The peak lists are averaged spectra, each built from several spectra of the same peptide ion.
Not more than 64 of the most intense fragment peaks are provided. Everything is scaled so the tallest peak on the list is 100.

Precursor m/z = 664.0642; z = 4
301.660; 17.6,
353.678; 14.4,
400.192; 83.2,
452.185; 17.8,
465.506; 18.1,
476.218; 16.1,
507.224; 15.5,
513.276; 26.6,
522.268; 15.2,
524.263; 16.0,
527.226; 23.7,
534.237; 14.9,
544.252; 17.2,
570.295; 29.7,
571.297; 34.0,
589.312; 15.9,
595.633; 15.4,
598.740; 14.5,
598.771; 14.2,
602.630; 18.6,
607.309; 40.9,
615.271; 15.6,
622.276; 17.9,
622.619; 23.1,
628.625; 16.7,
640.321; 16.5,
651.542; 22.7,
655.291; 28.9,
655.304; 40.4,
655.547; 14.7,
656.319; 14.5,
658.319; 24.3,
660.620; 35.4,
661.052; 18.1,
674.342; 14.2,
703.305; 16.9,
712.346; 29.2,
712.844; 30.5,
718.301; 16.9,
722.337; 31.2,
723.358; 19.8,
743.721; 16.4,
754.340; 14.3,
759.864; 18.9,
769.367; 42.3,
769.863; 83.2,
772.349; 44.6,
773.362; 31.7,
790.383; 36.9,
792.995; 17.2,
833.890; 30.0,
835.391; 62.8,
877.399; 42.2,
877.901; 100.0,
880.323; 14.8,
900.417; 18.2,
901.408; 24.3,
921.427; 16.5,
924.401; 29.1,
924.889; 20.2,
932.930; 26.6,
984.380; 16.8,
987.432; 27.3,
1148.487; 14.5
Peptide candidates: {"YHVLGSDQSEDILC[Carbamidomethyl]WKDPEHPK": "99%"}
Modifications: carbamidomethylation on C14
Monoisotopic mass: 2652.2279 Da
Intensity explained: 33%
Fragment annotation:
400.192	b3
513.276	b4
570.295	b5
589.312	y5-H2O
598.771	y9 2+
607.309	y5
655.304	y10 2+
722.337	y6
754.340	b7-H2O
769.367	y12 2+
772.349	b7
773.362	b7 M+1
833.890	y13 2+
877.399	y14 2+
900.417	b8
932.930	y15-NH3 2+
987.432	b9

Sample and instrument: Sample from Zea mays. MS/MS fragmentation: CID.